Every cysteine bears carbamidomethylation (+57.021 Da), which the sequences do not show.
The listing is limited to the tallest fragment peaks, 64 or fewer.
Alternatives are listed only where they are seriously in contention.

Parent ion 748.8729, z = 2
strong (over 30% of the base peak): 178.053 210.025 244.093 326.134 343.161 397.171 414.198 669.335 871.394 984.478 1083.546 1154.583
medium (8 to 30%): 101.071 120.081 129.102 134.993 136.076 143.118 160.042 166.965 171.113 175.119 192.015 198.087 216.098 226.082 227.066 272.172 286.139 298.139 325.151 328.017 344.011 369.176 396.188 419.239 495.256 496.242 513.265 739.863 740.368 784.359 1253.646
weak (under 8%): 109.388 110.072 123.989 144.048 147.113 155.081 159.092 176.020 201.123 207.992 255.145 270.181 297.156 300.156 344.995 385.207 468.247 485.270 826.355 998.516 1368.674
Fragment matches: 984.478 y8 | 871.394 y7 | 244.093 b2 | 343.161 b3 | 1154.583 y10 | 397.171 b4-NH3 | 669.335 y5 | 1083.546 y9 | 326.134 b3-NH3 | 414.198 b4 | 226.082 b2-H2O | 396.188 b4-H2O | 272.172 y2 | 1253.646 y11 | 325.151 b3-H2O | 784.359 y6 | 101.071 a1 | 740.368 precursor-H2O++ M+1 | 739.863 precursor-H2O++ | 171.113 internal VA | 496.242 b5-NH3 | 120.081 Imm-F | 227.066 b2-NH3 | 495.256 b5-H2O | 136.076 Imm-Y | 175.119 y1 | 286.139 internal DVA | 513.265 b5 | 143.118 internal VA-CO | 216.098 a2 | 419.239 y3 | 255.145 y2-NH3 | 385.207 internal DVAV | 485.270 a5 | 270.181 internal VAV | 201.123 internal IS | 1368.674 y12
Candidate: QDVAVISDSYFPR
Confidence in the match: 0.99
Competing matches: none found
Modifications: none
Formula: C67H101N17O22
Theoretical neutral mass: 1495.7307 Da
Mass error: +0.4 ppm
Intensity explained: 70%
Cleavages seen: 11 of 12
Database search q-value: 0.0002
Source protein: Laminin subunit gamma 1 (LAMC1, A0ABI7WDT1)
Location: 511-523

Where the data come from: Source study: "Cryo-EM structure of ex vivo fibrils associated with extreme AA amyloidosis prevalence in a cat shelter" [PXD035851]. The origin of the sample is Felis catus. Kidney amyloid fibrils extracted by collagenase digestion, Tris-EDTA homogenisation and water extraction; urea/DTT solubilised, alkylated, trypsin digested, C18 cleanup; nanoLC C18 70 min gradient, Q Exactive positive mode, top-10 HCD DDA. Conditions of this sample: strain: domestic short hair; material: kidney; health: AA amyloidosis with renal failure; setting: animal shelter. The peptides come from proteins digested with trypsin. Setup: Q Exactive, HCD.